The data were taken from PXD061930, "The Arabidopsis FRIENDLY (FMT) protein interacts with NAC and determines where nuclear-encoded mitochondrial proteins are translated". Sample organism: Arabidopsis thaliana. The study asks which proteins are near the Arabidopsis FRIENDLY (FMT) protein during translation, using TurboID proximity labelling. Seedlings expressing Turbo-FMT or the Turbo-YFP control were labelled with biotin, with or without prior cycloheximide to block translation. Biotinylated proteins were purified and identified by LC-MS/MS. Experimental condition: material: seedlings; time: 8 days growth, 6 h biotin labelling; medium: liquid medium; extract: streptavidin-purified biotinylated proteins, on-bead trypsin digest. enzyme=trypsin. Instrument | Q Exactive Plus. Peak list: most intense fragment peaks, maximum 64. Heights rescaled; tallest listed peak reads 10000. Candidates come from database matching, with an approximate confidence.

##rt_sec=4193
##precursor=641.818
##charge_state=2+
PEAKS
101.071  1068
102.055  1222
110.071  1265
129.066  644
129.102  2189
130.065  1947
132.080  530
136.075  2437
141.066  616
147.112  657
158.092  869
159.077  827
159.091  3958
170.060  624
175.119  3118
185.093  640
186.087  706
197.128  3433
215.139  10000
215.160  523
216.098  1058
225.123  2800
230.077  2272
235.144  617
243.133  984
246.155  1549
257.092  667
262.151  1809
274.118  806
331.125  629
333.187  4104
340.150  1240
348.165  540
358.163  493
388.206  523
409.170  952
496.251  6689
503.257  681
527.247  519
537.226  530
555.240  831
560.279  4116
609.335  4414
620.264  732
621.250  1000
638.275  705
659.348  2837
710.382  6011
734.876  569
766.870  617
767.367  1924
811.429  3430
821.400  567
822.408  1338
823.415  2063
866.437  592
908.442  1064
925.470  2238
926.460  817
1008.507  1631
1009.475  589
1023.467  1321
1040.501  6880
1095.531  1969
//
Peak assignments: 175.119 = y1 +R, 262.151 = y2 +S, 333.187 = y3 +A, 496.251 = y4 +Y, 609.335 = y5 +L, 710.382 = y6 +T, 811.429 = y7 +T, 925.470 = y8 +N, 1040.501 = y9 +D, 243.133 = b2 +EL, 358.163 = b3 +D, 158.092 = y1-NH3, 908.442 = y8-NH3, 1023.467 = y9-NH3, 225.123 = b2-H2O, 340.150 = b3-H2O, 555.240 = b5-H2O, 102.055 = a1, 215.139 = a2, 141.066 = internal AS-H2O, 159.077 = internal AS, 216.098 = internal NT, 230.077 = internal DN, 331.125 = internal DNT, 136.075 = imm(Y)
Rank 1: ELDNTTLYASR [confident]
PTMs: none | Monoisotopic mass: 1281.6201 Da | Share of listed intensity explained: 59% | Backbone bonds with an ion: 9 of 10 | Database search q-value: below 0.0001 | Precursor neutral mass: 1281.621 Da